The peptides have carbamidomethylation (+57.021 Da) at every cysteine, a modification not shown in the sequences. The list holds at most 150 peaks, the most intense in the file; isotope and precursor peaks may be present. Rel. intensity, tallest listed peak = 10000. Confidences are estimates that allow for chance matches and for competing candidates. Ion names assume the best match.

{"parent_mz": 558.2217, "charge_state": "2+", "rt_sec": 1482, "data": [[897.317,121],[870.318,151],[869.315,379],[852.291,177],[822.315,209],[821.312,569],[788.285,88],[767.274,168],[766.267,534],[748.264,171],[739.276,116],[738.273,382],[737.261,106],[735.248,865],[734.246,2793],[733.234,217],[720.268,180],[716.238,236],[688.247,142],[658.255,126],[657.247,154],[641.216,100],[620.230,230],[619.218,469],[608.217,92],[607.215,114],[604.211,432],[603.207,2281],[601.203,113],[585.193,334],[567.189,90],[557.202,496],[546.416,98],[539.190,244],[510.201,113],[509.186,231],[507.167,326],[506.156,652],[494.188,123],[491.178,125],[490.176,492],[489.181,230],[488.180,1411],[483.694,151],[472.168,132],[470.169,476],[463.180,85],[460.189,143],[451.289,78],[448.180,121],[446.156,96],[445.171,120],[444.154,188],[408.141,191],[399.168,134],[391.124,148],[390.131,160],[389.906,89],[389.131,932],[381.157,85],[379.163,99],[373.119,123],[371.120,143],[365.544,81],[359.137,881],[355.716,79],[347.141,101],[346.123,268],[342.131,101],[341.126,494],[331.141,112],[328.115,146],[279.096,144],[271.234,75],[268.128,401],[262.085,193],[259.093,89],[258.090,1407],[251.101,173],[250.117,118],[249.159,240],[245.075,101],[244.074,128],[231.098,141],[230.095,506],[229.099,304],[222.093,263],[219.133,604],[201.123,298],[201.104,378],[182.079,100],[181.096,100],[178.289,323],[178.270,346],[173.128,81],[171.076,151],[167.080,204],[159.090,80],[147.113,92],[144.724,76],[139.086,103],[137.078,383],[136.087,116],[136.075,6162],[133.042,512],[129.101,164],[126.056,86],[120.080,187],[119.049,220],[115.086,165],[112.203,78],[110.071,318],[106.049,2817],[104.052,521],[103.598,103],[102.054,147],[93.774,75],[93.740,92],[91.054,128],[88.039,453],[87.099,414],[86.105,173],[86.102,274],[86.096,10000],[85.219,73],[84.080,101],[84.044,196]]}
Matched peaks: 84.044 is Imm-E-H2O, 86.096 is Imm-L/I, 87.099 is Imm-L/I 13C, 88.039 is y1-H2O+, 102.054 is Imm-E, 104.052 is Imm-M, 106.049 is y1+, 133.042 is Imm-C(cam), 136.075 is Imm-Y, 137.078 is Imm-Y 13C, 201.104 is a2+, 201.123 is y2-H2O+, 219.133 is y2+, 229.099 is b2+, 230.095 is int. PC-CO, 231.098 is int. TE, 244.074 is int. CT-H2O, 245.075 is int. ED, 251.101 is int. DY-CO, 258.090 is int. PC, 259.093 is int. PC 13C, 262.085 is int. CT, 279.096 is int. DY, 328.115 is int. TED-H2O, 341.126 is int. PCT-H2O, 342.131 is int. PCT-H2O 13C, 346.123 is int. TED, 359.137 is int. PCT, 371.120 is b3-H2O+, 373.119 is int. CTE-H2O, 389.131 is b3+, 390.131 is b3+ 13C, 391.124 is int. CTE, 408.141 is int. EDY, 472.168 is b4-H2O+, 488.180 is int. PCTE, 489.181 is int. PCTE 13C, 490.176 is b4+, 491.178 is b4+ 13C, 506.156 is int. CTED, 509.186 is int. TEDY, 601.203 is b5-H2O+, 603.207 is int. PCTED, 604.211 is int. PCTED 13C, 619.218 is b5+, 716.238 is b6-H2O+, 734.246 is b6+, 735.248 is b6+ 13C, 766.267 is int. PCTEDY, 767.274 is int. PCTEDY 13C
Best match: MPCTEDYLS
Probability: 0.99
Alternative assignments: none close
Molecular formula: C46H70N10O18S2; Theoretical neutral mass: 1114.4311 Da; Error: -2.0 ppm; Matched intensity: 76%; Backbone bonds with an ion: 7 of 8; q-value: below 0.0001; Protein match: Albumin (ALB, P02769); Position in protein: 469-477; Taxon: Bos taurus; Termini: one end was not made by the enzyme; Order not fixed by the main ion series: M1-P2

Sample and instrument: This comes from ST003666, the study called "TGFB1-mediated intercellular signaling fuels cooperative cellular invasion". Sample origin: Homo sapiens. Sample details: material: conditioned medium; strain: leader subpopulation. The protein sample was treated with trypsin for digestion. The instrument was Thermo Orbitrap Fusion Lumos Tribrid, and the fragmentation method was HCD.